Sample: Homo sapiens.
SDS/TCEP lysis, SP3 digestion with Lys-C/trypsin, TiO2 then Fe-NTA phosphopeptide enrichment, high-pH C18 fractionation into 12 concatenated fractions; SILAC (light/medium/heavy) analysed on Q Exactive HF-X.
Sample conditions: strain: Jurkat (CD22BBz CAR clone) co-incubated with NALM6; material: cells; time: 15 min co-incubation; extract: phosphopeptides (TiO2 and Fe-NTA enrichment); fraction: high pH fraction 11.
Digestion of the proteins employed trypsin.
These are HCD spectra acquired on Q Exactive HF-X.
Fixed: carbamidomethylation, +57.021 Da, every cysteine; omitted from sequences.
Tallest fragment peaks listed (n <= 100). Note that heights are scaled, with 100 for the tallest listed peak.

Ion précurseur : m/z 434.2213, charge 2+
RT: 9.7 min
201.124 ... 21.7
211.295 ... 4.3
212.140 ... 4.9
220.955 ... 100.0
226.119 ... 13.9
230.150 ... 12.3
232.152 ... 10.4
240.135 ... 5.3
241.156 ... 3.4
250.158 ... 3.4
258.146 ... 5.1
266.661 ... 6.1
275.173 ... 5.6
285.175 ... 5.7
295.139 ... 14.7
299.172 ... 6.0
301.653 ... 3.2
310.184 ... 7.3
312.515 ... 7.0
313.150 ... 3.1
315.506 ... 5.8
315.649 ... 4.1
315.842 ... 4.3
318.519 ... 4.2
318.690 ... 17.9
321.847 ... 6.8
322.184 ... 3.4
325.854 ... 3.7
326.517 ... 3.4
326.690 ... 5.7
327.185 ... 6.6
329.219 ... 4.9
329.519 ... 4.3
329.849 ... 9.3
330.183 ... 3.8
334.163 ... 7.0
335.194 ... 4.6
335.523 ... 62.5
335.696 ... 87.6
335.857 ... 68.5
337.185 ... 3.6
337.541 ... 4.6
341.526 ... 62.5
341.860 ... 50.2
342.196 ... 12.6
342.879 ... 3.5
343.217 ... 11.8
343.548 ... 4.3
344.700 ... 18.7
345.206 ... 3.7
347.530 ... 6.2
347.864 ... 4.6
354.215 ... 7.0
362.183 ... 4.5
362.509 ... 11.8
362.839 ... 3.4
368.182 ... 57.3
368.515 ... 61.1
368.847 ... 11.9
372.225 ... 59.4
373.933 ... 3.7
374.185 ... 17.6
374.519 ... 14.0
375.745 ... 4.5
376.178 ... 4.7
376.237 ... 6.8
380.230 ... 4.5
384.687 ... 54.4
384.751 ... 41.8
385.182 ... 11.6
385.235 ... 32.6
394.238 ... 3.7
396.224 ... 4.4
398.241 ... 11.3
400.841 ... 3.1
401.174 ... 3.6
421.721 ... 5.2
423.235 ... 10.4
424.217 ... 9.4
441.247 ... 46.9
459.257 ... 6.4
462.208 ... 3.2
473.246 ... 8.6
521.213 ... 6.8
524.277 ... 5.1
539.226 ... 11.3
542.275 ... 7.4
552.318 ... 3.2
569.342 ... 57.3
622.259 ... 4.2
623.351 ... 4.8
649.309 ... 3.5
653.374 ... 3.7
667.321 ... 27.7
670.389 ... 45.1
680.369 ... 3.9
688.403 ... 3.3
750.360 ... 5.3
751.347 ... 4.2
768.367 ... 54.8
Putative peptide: VTKS[+79.9663]PQK
How sure: secure
PTMs: phosphorylation on S4 | Formula: C34H63N10O14P | Precursor error: +2.0 ppm | Explained intensity: 38% | Bond coverage: 5 of 6 | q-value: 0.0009 | Organism: Homo sapiens | Stretches of unproven order: Q6-K7
Ion assignments: {"b_2": 201.124, "y_2-NH3": 258.146, "y_2": 275.173, "y_5-H3PO4 2+": 285.175, "b_3": 329.219, "y_5 2+": 334.163, "y_6-H3PO4 2+": 335.696, "y_3-H2O": 354.215, "y_3": 372.225, "y_6-NH3 2+": 376.178, "y_6 2+": 384.687, "p-H3PO4 2+": 385.235, "b_4-H3PO4": 398.241, "y_4-H3PO4": 441.247, "y_4-H2O": 521.213, "y_4": 539.226, "y_5-H3PO4": 569.342, "b_6-H3PO4": 623.351, "y_5-H2O": 649.309, "y_5": 667.321, "y_6-H3PO4": 670.389, "y_6-H2O": 750.360, "y_6-NH3": 751.347, "y_6": 768.367}